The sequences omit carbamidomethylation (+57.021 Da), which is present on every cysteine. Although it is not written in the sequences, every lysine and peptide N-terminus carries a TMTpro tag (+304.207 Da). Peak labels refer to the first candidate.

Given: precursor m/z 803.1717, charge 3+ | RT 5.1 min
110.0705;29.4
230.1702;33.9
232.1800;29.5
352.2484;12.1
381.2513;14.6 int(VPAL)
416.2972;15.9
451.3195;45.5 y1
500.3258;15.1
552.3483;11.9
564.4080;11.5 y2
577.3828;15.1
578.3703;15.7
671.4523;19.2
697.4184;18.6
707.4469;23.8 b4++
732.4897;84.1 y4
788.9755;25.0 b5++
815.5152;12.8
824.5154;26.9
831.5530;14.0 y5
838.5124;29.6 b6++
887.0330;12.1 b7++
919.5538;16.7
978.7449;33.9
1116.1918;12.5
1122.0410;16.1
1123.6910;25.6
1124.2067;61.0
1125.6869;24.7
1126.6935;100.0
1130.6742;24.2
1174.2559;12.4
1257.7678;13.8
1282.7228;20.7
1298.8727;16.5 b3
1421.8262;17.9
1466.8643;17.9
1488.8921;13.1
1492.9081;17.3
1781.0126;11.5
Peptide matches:
1) KKEDYVPALK | 0.99
PTMs: only the fixed ones
Molecular formula: C87[13C]28H191N17[15N]8O28
Calculated mass: 2406.4993 Da
Precursor mass error: -2.5 ppm
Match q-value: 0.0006
Organism: Homo sapiens
Precursor neutral mass: 2406.493 Da
Stretches of unproven order: K1-E3

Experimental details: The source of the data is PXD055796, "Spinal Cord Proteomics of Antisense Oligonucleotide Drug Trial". This one is from Homo sapiens. Sample conditions: run type: fraction series; material: spinal cord tissue; extract: high-pH reversed-phase peptide fraction; fraction: 25. The digestion used trypsin. For these measurements the instrument was Orbitrap Astral and fragmentation was done by HCD.